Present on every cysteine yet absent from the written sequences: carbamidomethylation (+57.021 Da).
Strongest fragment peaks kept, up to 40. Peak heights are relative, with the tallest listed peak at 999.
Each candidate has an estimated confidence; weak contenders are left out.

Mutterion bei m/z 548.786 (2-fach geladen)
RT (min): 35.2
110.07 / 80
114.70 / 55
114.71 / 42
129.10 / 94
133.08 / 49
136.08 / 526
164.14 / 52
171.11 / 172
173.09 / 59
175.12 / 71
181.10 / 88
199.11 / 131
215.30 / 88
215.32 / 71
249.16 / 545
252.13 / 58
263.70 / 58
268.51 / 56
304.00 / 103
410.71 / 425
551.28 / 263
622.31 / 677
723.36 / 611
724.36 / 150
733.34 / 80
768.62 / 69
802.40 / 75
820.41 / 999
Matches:
- IYPTASTSTR, 99%
Elemental formula: C47H77N13O17
Explained intensity: 81%
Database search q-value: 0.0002
Species: Helicobacter cinaedi
Neutral mass: 1095.557 Da
Interpreted peaks: 136.08: Y immonium, 171.11: int PT-CO, 173.09: int TA, 175.12: y1, 181.10: int PT-H2O, 199.11: int PT, 249.16: a2, 410.71: y8 2+, 551.28: y5, 622.31: y6, 723.36: y7, 802.40: y8-H2O, 820.41: y8

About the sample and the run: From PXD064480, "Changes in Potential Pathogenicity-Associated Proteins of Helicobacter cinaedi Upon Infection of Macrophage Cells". The biological source of the sample is Helicobacter cinaedi CCUG 18818 = ATCC BAA-847. Sample conditions: strain: ATCC BAA-847. Enzyme: trypsin. Acquired on Q Exactive HF.